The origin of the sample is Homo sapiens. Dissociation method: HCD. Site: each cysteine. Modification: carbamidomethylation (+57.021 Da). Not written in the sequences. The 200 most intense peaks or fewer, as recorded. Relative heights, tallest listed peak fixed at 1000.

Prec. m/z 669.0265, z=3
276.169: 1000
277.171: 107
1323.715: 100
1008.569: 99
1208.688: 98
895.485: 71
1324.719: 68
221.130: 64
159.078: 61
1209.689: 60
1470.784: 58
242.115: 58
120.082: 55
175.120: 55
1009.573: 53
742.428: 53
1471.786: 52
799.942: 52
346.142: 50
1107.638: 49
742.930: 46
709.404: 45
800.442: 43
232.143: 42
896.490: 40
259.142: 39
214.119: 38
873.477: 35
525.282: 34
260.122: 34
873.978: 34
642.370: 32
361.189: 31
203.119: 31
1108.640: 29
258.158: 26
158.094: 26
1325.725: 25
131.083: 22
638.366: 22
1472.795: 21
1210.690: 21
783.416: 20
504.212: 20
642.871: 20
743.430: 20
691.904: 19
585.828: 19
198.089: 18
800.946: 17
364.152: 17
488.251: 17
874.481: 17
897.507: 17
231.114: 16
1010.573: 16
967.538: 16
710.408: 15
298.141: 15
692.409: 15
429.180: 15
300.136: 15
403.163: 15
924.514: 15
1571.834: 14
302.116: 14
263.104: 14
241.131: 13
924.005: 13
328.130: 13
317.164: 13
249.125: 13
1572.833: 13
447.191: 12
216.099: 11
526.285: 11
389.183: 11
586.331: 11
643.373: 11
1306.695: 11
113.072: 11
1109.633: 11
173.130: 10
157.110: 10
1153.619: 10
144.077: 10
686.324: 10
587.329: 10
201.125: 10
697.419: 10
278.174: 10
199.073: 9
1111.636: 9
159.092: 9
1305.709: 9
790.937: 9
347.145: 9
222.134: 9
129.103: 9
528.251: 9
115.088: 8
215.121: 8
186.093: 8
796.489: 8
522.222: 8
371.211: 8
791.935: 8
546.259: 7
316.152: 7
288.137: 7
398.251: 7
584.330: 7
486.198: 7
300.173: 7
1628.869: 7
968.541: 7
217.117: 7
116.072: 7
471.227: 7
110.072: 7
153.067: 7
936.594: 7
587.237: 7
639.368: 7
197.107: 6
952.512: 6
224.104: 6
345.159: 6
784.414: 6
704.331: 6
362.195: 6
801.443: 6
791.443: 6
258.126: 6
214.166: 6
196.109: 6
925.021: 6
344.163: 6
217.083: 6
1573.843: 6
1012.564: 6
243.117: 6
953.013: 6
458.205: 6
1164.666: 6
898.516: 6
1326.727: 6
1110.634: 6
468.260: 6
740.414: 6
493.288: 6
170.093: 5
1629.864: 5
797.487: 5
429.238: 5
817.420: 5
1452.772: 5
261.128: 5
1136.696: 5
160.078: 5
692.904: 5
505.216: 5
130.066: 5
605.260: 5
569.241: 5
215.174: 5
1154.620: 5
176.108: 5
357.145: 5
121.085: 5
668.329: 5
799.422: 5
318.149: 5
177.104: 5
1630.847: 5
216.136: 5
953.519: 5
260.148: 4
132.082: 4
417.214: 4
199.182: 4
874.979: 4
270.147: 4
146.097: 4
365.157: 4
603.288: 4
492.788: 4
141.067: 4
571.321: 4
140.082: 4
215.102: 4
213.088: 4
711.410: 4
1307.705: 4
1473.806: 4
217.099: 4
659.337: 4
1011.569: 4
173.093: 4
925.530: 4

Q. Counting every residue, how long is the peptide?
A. The peptide has 18 residues.

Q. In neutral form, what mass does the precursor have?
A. 2004.058 Da [(m/z − 1.00728) × 3].

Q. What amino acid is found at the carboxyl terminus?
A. R = arginine.

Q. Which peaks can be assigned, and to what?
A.
- 175.120: y1 +R
- 276.169: y2 +T
- 488.251: y4 +PD
- 492.788: y9^2
- 585.828: y10^2 +W
- 642.370: y11^2 +L
- 691.904: y12^2 +V
- 742.428: y13^2 +T
- 799.942: y14^2 +D
- 873.477: y15^2 +F
- 924.005: y16^2 +T
- 952.512: y17^2 +G
- 159.078: b2 +TG
- 522.222: b5 +TFD
- 157.110: y1-H2O
- 158.094: y1-NH3
- 258.158: y2-H2O
- 259.142: y2-NH3
- 471.227: y4-NH3
- 783.416: y7-NH3
- 967.538: y9-NH3
- 1153.619: y10-NH3
- 790.937: y14-H2O^2
- 141.067: b2-H2O
- 242.115: b3-H2O
- 389.183: b4-H2O
- 504.212: b5-H2O
- 605.260: b6-H2O
- 704.331: b7-H2O
- 817.420: b8-H2O
- 799.422: b15-NH3^2
- 131.083: a2
- 173.130: internal TV-CO
- 199.073: internal DT-H2O
- 201.125: internal TV
- 213.088: internal PD
- 217.083: internal DT
- 221.130: internal TF-CO
- 231.114: internal TF-H2O
- 249.125: internal TF
- 258.126: internal WA
- 263.104: internal FD
- 298.141: internal DTV-H2O
- 300.173: internal LW
- 316.152: internal DTV
- 346.142: internal TFD-H2O
- 364.152: internal TFD
- 371.211: internal LWA
- 398.251: internal AIGR
- 429.238: internal DTVL
- 468.260: internal RVPD
- 120.082: Imm-F
- 159.092: Imm-W
- 121.085: Imm-F+i
- 222.134: internal TF-CO+i
- 243.117: b3-H2O+i
- 260.148: y2-NH3+i
- 277.171: y2+i
- 278.174: y2+2i
- 347.145: internal TFD-H2O+i
- 365.157: internal TFD+i
- 505.216: b5-H2O+i
- 586.331: y10^2+i
- 642.871: y11^2+i
- 643.373: y11^2+2i
- 692.409: y12^2+i
- 692.904: y12^2+2i
- 742.930: y13^2+i
- 743.430: y13^2+2i
- 784.414: y7-NH3+i
- 791.443: y14-H2O^2+i
- 800.442: y14^2+i
- 800.946: y14^2+2i
- 801.443: y14^2+3i
- 873.978: y15^2+i
- 874.481: y15^2+2i
- 874.979: y15^2+3i
- 924.514: y16^2+i
- 925.021: y16^2+2i
- 925.530: y16^2+3i
- 953.013: y17^2+i
- 953.519: y17^2+2i
- 968.541: y9-NH3+i
- 1154.620: y10-NH3+i

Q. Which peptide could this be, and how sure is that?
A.
* TGTFDTVLWAIGRVPDTR	secure

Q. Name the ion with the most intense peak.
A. The ion observed at m/z 276.169 is y2. It represents the last 2 residues (TR), charge 1+.